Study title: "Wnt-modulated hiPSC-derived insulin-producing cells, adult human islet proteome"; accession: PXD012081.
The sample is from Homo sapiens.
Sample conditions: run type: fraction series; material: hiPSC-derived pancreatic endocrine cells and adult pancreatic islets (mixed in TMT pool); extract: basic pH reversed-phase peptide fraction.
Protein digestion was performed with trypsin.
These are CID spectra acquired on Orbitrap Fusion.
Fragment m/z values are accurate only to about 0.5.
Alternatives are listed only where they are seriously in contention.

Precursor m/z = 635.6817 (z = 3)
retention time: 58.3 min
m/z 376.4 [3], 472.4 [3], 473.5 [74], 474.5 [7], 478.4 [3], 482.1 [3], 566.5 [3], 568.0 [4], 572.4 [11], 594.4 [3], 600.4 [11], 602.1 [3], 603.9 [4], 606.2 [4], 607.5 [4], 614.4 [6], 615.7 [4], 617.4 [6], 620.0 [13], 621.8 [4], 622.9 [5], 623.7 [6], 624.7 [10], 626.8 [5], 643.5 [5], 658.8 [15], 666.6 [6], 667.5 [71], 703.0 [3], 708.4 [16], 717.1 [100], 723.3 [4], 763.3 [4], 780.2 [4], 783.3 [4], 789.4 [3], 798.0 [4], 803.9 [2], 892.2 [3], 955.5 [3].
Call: [TMT6plex]-C[Carbamidomethyl]PLYEANGQAVPK[TMT6plex]
Reliability: very strong, 99%
Modifications: a TMT 6/10/11-plex tag on the N-terminus, carbamidomethylation on C1 and a TMT 6/10/11-plex tag on K13; Formula: C79[13C]8H139N19[15N]2O24S; Calculated mass: 1904.0232 Da; Error: +0.1 ppm; Matched intensity: 64%; Bond coverage: 5 of 12; From protein: Lysine-specific histone demethylase 1A (KDM1A, O60341); Residues: 360-372; Protein's organism: Homo sapiens; Measured neutral mass: 1904.023 Da; Order not fixed by the main ion series: C1-L3, Y4-Q9
Annotation: y1 (376.4); y2 (473.5); y4 (643.5); b3 (600.4); b10 2+ (667.5); b11 2+ (717.1); y3 or a3 (572.4); y2 iso1 (474.5)